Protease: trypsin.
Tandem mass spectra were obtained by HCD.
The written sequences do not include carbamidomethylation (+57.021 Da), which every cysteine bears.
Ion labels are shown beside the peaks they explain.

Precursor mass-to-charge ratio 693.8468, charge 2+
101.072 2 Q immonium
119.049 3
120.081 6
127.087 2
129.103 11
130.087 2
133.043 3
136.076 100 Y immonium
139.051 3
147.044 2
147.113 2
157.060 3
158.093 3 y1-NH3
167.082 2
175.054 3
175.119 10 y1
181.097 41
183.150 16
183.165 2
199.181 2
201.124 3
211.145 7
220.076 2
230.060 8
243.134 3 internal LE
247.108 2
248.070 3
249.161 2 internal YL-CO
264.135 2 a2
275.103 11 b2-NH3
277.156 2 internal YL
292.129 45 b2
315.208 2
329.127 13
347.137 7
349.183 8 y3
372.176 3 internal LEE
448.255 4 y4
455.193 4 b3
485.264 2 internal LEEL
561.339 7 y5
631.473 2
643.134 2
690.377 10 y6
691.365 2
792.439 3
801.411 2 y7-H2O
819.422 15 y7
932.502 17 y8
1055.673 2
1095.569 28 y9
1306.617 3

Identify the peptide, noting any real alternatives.
YQYLEELVSSR, 99%

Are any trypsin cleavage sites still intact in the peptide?
The peptide contains none.

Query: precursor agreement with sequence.
The theoretical m/z is 693.8486, which gives an error of -2.6 ppm.

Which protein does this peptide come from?
cAMP-responsive element-binding protein-like 2 (CREBL2, O60519), residues 48 to 58.